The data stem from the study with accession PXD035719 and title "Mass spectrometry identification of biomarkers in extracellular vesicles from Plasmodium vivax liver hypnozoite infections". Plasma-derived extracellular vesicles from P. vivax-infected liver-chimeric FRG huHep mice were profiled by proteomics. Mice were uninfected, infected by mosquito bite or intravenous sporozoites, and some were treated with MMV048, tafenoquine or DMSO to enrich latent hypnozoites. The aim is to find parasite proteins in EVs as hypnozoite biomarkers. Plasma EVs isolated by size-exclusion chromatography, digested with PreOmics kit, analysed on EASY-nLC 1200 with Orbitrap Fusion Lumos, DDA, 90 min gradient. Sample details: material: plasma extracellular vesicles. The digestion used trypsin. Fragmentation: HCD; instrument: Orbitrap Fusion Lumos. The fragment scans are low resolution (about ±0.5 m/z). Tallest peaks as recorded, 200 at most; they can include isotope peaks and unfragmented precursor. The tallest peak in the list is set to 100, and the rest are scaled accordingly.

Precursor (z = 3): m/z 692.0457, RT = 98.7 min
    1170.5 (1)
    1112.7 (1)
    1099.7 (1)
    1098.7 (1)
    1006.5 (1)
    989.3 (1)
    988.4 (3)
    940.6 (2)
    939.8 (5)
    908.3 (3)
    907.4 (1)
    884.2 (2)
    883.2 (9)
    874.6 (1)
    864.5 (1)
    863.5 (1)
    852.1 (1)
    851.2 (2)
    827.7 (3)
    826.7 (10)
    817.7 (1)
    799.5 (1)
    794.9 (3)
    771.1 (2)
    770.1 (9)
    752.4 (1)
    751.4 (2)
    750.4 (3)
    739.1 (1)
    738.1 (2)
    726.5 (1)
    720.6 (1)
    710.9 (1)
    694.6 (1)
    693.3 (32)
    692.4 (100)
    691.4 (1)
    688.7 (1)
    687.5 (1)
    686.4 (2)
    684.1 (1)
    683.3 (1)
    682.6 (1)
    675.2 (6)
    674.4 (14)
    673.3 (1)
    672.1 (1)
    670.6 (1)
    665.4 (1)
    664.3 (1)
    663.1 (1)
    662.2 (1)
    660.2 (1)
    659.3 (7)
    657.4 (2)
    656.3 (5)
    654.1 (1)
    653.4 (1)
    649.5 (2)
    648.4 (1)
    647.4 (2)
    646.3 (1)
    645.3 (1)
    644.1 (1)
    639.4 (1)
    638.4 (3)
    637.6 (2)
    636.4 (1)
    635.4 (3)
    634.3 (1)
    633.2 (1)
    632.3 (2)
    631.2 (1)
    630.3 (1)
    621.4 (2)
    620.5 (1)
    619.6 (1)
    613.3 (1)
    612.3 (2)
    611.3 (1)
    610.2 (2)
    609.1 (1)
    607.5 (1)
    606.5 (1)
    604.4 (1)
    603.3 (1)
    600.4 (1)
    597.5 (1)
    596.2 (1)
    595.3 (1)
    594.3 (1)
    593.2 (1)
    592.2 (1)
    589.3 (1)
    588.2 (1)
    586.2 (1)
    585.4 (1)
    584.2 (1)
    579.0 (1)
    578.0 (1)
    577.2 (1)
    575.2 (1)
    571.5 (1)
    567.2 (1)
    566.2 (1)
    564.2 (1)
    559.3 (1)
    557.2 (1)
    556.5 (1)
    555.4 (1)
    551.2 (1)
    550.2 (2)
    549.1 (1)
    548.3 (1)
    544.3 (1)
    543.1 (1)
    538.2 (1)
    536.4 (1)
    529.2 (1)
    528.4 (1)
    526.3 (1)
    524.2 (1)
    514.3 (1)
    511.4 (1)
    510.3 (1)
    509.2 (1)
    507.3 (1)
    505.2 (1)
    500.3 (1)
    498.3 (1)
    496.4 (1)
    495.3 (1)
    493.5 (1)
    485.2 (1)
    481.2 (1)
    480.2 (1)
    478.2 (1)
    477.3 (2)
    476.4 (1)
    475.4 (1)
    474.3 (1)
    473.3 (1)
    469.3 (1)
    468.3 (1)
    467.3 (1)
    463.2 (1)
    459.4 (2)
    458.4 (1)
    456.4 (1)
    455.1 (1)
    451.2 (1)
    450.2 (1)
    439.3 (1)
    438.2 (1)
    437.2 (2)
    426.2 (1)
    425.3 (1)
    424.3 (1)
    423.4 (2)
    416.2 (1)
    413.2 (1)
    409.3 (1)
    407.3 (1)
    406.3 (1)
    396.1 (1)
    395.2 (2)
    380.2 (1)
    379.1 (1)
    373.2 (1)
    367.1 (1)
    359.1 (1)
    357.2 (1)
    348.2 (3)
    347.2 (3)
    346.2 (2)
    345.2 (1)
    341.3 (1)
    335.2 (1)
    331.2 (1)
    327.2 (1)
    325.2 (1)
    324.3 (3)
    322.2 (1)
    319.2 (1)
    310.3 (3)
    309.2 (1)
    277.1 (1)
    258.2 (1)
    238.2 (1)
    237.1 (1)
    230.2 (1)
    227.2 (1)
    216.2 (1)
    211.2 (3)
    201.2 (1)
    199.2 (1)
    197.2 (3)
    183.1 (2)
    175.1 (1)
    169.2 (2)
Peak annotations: no ion series assigned
Candidates, best first: no reliable match
Neutral mass: 2073.115 Da